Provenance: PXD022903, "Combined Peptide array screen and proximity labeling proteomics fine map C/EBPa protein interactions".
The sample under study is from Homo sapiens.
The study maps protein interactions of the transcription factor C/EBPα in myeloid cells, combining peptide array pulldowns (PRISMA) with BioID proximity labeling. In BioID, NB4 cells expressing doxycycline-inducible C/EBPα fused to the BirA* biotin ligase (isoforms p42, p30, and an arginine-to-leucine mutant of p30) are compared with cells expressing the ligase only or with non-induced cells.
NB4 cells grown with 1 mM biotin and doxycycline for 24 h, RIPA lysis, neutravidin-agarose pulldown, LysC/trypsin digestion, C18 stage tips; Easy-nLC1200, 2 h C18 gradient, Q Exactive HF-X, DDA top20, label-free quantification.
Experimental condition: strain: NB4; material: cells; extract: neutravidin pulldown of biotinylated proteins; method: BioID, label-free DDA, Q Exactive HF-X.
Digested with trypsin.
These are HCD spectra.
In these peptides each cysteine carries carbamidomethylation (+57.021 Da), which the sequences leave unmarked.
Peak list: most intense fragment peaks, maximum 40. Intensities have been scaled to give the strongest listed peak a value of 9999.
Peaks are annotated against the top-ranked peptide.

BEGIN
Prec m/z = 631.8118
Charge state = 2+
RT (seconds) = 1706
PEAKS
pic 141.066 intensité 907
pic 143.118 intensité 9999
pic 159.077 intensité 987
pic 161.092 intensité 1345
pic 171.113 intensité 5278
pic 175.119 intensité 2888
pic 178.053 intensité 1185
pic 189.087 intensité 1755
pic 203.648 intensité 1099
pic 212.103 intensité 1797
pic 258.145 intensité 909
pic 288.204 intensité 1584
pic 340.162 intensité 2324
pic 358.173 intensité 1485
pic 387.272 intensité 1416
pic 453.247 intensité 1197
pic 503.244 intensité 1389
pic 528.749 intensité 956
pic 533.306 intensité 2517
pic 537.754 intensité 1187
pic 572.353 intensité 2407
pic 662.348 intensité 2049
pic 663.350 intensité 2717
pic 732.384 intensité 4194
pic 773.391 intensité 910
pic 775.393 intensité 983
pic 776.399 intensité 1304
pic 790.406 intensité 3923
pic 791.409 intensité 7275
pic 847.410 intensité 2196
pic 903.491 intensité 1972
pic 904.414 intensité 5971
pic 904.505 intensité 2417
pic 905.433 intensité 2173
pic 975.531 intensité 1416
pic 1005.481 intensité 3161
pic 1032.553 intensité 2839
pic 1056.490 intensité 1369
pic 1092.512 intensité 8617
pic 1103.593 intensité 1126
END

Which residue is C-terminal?
R, arginine.

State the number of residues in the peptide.
A total of 12 residues.

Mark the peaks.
{"y1": 175.12, "y2": 288.20, "y3": 387.27, "y5": 572.35, "y6": 732.38, "y7": 847.41, "y9": 1005.48, "y9^2": 503.24, "y10": 1092.51, "b2": 171.11, "b3": 258.15, "y10-H2O^2": 537.75, "a2": 143.12, "ST-CO internal": 161.09, "ST internal": 189.09}

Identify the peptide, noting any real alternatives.
AVSTGDCGQVLR (0.99)
Probable second peptide in the scan: GTAGAIQEGSITR, 2+, precursor 630.83. Ions: b2 159.08, b5 358.17, y5 533.31, y6 662.35, y7 790.41, y8 903.49